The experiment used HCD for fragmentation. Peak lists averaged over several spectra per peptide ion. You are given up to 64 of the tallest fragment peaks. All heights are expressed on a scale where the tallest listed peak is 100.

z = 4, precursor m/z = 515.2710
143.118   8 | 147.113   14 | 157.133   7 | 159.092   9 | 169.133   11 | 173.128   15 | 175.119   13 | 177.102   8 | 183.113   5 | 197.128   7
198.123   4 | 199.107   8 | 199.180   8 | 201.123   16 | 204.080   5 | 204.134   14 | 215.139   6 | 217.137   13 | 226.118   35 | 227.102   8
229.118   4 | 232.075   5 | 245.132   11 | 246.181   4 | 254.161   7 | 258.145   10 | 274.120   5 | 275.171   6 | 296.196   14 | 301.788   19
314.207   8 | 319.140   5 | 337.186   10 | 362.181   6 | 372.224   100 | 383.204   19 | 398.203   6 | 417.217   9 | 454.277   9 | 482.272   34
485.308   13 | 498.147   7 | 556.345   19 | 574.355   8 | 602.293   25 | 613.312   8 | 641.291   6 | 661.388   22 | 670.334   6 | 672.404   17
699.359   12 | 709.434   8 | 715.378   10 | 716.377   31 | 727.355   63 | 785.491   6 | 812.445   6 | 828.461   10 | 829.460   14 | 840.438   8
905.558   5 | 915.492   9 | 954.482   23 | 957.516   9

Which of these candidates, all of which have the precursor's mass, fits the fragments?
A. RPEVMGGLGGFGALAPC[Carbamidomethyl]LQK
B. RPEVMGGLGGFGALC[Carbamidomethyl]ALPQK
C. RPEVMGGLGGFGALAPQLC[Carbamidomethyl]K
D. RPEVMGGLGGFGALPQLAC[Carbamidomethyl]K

B, RPEVMGGLGGFGALC[Carbamidomethyl]ALPQK. How many b and y ions match? 13 for A, 16 for B, 12 for C and 12 for D.

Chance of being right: 99%
Peak identities: [(147.113, "y1"), (198.123, "internal PQ-CO"), (199.107, "internal PE-CO"), (201.123, "internal EV-CO"), (204.080, "internal C[Carbamidomethyl]A-CO"), (226.118, "internal PQ"), (227.102, "internal PE"), (229.118, "internal EV"), (232.075, "internal C[Carbamidomethyl]A"), (254.161, "b2"), (258.145, "y2-NH3"), (274.120, "internal LC[Carbamidomethyl]"), (275.171, "y2"), (319.140, "internal GGFG"), (372.224, "y3"), (383.204, "b3"), (454.277, "a4"), (482.272, "b4"), (485.308, "y4"), (556.345, "y5"), (613.312, "b5"), (670.334, "b6"), (699.359, "a7"), (716.377, "y6"), (727.355, "b7"), (812.445, "a8"), (829.460, "y7"), (840.438, "b8"), (954.482, "b10"), (957.516, "y9")]